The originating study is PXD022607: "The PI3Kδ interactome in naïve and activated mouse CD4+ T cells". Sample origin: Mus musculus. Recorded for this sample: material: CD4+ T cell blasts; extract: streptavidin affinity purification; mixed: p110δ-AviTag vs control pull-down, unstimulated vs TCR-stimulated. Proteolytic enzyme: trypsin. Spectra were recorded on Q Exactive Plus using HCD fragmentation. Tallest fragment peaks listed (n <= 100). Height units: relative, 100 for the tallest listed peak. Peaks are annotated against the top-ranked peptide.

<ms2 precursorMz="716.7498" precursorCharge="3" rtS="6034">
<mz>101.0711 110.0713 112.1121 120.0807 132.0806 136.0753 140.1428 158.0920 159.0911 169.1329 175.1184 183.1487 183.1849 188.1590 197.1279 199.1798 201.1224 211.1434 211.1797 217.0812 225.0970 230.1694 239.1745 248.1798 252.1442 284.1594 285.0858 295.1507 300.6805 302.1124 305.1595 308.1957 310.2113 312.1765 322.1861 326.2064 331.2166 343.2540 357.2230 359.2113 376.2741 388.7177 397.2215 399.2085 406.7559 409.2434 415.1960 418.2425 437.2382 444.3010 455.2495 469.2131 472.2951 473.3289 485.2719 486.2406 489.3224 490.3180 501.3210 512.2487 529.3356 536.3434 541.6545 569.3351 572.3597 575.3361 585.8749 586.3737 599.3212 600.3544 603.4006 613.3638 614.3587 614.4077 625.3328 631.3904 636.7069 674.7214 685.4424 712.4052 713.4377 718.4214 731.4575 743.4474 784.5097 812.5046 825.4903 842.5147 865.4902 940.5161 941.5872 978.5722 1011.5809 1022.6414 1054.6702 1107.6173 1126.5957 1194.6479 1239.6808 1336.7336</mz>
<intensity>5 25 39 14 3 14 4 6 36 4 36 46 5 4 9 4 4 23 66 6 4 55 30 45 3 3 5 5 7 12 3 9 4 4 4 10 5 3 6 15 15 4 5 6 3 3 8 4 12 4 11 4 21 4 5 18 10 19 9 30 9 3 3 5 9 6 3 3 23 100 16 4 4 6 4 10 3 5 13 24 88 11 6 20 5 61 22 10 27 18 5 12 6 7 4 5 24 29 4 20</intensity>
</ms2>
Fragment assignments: 175.1184 y1 +R; 312.1765 y2 +H; 399.2085 y3 +S; 486.2406 y4 +S; 599.3212 y5 +L; 712.4052 y6 +I; 825.4903 y7 +I; 940.5161 y8 +D; 1126.5957 y9 +W; 1239.6808 y10 +I; 1336.7336 y11 +P; 359.2113 b1 +[TMT6plex]-E; 472.2951 b2 +L; 600.3544 b3 +Q; 713.4377 b4 +L; 812.5046 b5 +V; 1022.6414 b7 +PI; 158.0920 y1-17; 295.1507 y2-17; 469.2131 y4-17; 331.2166 a1; 444.3010 a2; 572.3597 a3; 685.4424 a4; 784.5097 a5; 169.1329 internal VP-28; 183.1487 internal PI-28; 197.1279 internal VP; 201.1224 internal LS; 211.1434 internal PI; 225.0970 internal SH; 302.1124 internal WD; 310.2113 internal LVP; 397.2215 internal PIW; 415.1960 internal IWD; 512.2487 internal PIWD; 625.3328 internal PIWDI; 101.0711 imm(Q); 110.0713 imm(H); 159.0911 imm(W); 230.1694 cleaved tag
Putative IDs:
1) [TMT6plex]-ELQLVPIWDIILSSHR (confidence 99%)
Modifications: a TMT 6/10/11-plex tag on the N-terminus; Calculated mass: 2147.2306 Da; Precursor mass error: -1.4 ppm; Cleavages seen: 15 of 15; Residues the ladder does not order: none